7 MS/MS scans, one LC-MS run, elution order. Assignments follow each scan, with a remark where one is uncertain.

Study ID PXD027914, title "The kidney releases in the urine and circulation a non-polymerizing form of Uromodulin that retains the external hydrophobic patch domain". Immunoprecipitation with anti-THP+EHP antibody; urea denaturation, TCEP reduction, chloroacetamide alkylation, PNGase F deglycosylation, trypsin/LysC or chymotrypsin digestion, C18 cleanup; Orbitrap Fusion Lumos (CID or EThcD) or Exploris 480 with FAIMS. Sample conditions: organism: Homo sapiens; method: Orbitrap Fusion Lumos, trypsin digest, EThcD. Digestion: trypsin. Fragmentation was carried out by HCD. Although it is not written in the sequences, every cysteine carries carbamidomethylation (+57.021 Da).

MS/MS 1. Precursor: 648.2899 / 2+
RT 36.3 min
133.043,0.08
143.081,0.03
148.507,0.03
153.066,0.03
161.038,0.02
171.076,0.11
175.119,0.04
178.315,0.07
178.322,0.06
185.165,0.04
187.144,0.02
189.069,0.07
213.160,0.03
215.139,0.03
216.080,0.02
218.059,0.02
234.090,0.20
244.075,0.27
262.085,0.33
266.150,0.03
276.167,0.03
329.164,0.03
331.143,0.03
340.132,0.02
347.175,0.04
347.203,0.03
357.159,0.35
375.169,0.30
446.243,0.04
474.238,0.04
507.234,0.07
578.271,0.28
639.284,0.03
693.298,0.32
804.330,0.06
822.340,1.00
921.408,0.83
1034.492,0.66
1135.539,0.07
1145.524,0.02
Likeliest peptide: CTLVEDACATR
Reliability: 0.99
Lower-ranked matches: -
Modifications: only the fixed ones
Calculated mass: 1294.5646 Da
Peak labels:
133.043 a1
175.119 y1
185.165 int(LV-CO)
187.144 int(TL-CO)
213.160 int(LV)
215.139 int(TL)
234.090 a2
244.075 b2-H2O
262.085 b2
276.167 y2
347.175 a3
347.203 y3
357.159 b3-H2O
375.169 b3
446.243 a4
474.238 b4
507.234 y4
578.271 y5
639.284 precursor-H2O++
693.298 y6
804.330 y7-H2O
822.340 y7
921.408 y8
1034.492 y9
1135.539 y10

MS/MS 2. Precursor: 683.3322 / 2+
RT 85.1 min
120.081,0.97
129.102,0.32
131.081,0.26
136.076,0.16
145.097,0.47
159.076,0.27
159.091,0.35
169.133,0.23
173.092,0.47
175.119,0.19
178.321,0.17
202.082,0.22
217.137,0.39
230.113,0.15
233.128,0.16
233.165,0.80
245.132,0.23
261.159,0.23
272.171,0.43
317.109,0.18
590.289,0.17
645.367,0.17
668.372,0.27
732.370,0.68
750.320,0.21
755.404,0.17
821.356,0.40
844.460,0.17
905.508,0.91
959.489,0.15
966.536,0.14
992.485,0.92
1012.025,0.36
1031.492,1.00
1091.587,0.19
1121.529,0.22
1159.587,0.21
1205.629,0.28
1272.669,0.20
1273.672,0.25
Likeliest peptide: LMEPYPSMLER
Reliability: 0.90
Lower-ranked matches: -
Modifications: none
Calculated mass: 1364.6468 Da
Peak labels:
136.076 Y immonium
175.119 y1
217.137 a2
245.132 b2
732.370 y6
992.485 y8
1121.529 y9
Apparently also in the isolation window: SAAASVGDDHHAWHTLLDQALTQQR, charge 4, m/z 682.84; its peaks: b2 159.076, b3 230.113, y5 645.367, y7 844.460, y8 959.489

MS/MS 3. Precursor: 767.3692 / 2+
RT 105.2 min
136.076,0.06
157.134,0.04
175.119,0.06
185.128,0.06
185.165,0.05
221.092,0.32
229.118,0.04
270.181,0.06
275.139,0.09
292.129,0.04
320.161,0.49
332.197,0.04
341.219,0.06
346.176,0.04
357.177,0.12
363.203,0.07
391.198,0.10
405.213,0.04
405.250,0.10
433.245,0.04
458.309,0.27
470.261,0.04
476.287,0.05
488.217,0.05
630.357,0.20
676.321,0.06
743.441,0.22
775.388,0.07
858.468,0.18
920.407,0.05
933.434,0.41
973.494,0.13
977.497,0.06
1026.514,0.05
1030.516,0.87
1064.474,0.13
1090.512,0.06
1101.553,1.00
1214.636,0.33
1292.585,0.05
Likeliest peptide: GAIDLMPDELSGGMK
Reliability: 0.80
Lower-ranked matches: GALDLMPDELSGGMK (confidence 0.10)
Leucine and isoleucine cannot be told apart here.
Peak labels (top candidate):
357.177 b4
470.261 b5
933.434 y9
1064.474 y10
1292.585 y12
Apparently also in the isolation window: YGVIAGDDIGDGLIR, charge 2, m/z 767.40; its peaks: y1 175.119, b2 221.092, b3 320.161, b4 433.245, y4 458.309, y6 630.357, y7 743.441, y8 858.468, y9 973.494, y10 1030.516, y11 1101.553, y12 1214.636

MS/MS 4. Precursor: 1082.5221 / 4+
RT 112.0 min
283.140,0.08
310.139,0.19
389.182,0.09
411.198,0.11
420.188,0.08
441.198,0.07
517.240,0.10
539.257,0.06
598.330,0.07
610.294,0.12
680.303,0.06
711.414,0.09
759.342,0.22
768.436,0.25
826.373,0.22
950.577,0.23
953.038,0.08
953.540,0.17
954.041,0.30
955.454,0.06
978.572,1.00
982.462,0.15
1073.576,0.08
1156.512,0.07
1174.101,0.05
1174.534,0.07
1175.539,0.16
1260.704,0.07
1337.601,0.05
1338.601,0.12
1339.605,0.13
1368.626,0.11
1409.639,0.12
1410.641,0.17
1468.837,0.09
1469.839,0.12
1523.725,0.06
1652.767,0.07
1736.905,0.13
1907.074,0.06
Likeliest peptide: RVEVNLGPIPGQQYGQPGQQQAPQQNNQFQGNPYQQYQ
Reliability: 0.60
Lower-ranked matches: something unlisted (confidence 0.40)
Peak labels:
283.140 int(PGQ)
310.139 y2
389.182 int(PYQ)
411.198 int(PGQQ)
420.188 y3-H2O
517.240 int(PYQQ)
539.257 int(PGQQQ)
598.330 b5
610.294 int(PGQQQA)
680.303 int(PYQQY)
711.414 b6
768.436 b7
826.373 y6
950.577 a9
978.572 b9
1260.704 b12
1736.905 b16

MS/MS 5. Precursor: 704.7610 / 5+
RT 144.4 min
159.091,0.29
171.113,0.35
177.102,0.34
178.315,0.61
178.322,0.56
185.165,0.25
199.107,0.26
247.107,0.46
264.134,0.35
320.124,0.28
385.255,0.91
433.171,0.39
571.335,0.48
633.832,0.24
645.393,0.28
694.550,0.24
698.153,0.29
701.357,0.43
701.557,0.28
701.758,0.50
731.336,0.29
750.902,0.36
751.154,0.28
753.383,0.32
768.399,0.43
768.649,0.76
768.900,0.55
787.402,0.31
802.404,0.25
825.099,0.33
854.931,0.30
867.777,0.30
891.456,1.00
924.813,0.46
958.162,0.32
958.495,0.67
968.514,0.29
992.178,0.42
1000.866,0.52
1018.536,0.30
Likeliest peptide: QYGTPTTVAELADHTLLGFTHTETLNHWPLR
Reliability: 0.90
Lower-ranked matches: -
Modifications: none
Calculated mass: 3518.7583 Da
Peak labels:
159.091 W immonium
264.134 a2
385.255 y3
433.171 b4-NH3
571.335 y4
633.832 y10++
701.357 precursor-NH3^5
701.557 precursor-NH3^5 M+1
701.758 precursor-NH3^5 M+2
731.336 b7-H2O
854.931 y14++
867.777 y22+++
891.456 y23+++
958.162 y25+++
958.495 y25+++ M+1
1018.536 y17++

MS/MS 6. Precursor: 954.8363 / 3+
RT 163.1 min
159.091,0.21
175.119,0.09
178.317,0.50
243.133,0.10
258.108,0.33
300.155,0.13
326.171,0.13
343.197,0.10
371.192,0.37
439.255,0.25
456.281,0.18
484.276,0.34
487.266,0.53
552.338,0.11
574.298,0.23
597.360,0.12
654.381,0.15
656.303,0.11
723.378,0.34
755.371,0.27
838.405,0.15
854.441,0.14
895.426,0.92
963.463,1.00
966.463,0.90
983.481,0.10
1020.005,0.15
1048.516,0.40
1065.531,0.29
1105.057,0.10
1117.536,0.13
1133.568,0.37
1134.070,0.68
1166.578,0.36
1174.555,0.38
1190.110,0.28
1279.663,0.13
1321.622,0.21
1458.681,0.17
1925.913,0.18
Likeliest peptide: AGELLLGLGIPLEQHFGPMSEVSPGWK
Reliability: 0.99
Lower-ranked matches: -
Modifications: none
Calculated mass: 2861.4786 Da
Peak labels:
159.091 W immonium
243.133 int(EL)
258.108 b3
300.155 int(GEL)
343.197 a4
371.192 b4
456.281 a5
484.276 b5
487.266 y4
574.298 y5
597.360 b6
654.381 b7
963.463 y17++
1020.005 y18++
1048.516 y19++
1105.057 y20++
1117.536 y10
1133.568 y21++
1134.070 y21++ M+1
1174.555 y11
1190.110 y22++
1321.622 y12
1458.681 y13
1925.913 y17
Apparently also in the isolation window: VDWPSAVVEGGSSGSGLLTVAGDGSYQLR, charge 3, m/z 955.48; its peaks: y1 175.119, b6 656.303, y6 723.378, b7 755.371, y7 838.405, b8 854.441, y8 895.426, y9 966.463, b9 983.481, y10 1065.531, y11 1166.578, y12 1279.663

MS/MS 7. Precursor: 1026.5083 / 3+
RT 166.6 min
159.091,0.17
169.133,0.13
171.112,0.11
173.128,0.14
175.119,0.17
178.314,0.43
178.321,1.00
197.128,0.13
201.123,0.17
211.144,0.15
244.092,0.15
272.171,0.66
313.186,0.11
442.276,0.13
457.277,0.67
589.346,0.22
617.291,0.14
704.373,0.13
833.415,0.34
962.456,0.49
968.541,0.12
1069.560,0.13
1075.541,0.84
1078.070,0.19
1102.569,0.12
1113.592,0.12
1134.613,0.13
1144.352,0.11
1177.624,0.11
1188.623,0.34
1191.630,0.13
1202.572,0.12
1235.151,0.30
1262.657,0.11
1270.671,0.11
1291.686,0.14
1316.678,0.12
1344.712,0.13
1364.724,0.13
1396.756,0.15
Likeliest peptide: GSPVFESPLGLFNATEDGAILEEDFGIPR
Reliability: 0.90
Lower-ranked matches: -
Modifications: none
Calculated mass: 3076.5029 Da
Peak labels:
175.119 y1
244.092 int(DGA)
272.171 y2
442.276 y4
589.346 y5
617.291 b6
704.373 y6
833.415 y7
962.456 y8
1075.541 y9
1188.623 y10
1316.678 y12